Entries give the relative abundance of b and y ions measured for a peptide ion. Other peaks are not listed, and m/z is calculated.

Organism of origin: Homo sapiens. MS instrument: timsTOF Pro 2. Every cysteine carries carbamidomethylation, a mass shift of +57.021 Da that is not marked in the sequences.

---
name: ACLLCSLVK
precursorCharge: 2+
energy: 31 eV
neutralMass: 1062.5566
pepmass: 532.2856
peak_list:
  246.181: 38  # y2+
  345.159: 22  # b3+
  359.265: 49  # y3+
  446.297: 100  # y4+
  606.328: 70  # y5+
  719.412: 50  # y6+
  832.496: 20  # y7+

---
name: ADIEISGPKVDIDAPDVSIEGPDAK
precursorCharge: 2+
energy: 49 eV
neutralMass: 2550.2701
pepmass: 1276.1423
peak_list:
  616.294: 36  # y6+
  629.314: 18  # b6+
  729.378: 24  # y7+
  1127.558: 42  # y11+
  1198.595: 87  # y12+
  1313.622: 51  # y13+
  1353.690: 100  # b13+

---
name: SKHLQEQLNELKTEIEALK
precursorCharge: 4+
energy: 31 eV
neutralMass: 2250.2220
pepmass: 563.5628
peak_list:
  260.197: 71  # y2+
  331.234: 68  # y3+
  353.193: 17  # b3+
  460.277: 39  # y4+
  482.764: 79  # b8++
  573.361: 15  # y5+
  594.336: 39  # b5+
  644.361: 77  # y11++
  700.903: 71  # y12++
  702.403: 17  # y6+
  723.378: 100  # b6+
  803.451: 65  # y7+
  829.454: 38  # y14++
  950.025: 94  # y16++
  1078.564: 44  # b9+
  1207.607: 15  # b10+
  1400.800: 61  # y12+

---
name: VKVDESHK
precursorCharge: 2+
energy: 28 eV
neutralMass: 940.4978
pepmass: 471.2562
peak_list:
  228.171: 93  # b2+
  284.172: 81  # y2+
  327.239: 54  # b3+
  371.204: 100  # y3+
  500.246: 53  # y4+
  615.273: 67  # y5+
  714.342: 60  # y6+
  842.437: 47  # y7+

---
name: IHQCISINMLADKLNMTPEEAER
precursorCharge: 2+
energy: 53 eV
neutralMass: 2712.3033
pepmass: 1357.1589
peak_list:
  379.209: 100  # b3+
  504.241: 18  # y4+
  730.337: 20  # y6+
  1189.552: 84  # y10+
  1396.671: 84  # b12+

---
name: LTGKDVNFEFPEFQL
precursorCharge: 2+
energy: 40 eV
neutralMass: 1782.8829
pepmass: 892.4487
peak_list:
  260.160: 20  # y2+
  407.229: 26  # y3+
  515.282: 27  # b5+
  536.271: 9  # y4+
  614.351: 50  # b6+
  633.324: 100  # y5+
  728.394: 37  # b7+
  780.393: 21  # y6+
  875.462: 30  # b8+
  909.435: 9  # y7+
  1004.505: 33  # b9+
  1056.504: 7  # y8+
  1151.573: 31  # b10+
  1170.547: 7  # y9+
  1248.626: 14  # b11+
  1269.615: 7  # y10+
  1377.668: 43  # b12+
  1512.737: 35  # y12+
  1524.737: 8  # b13+
  1569.758: 28  # y13+
  1670.806: 7  # y14+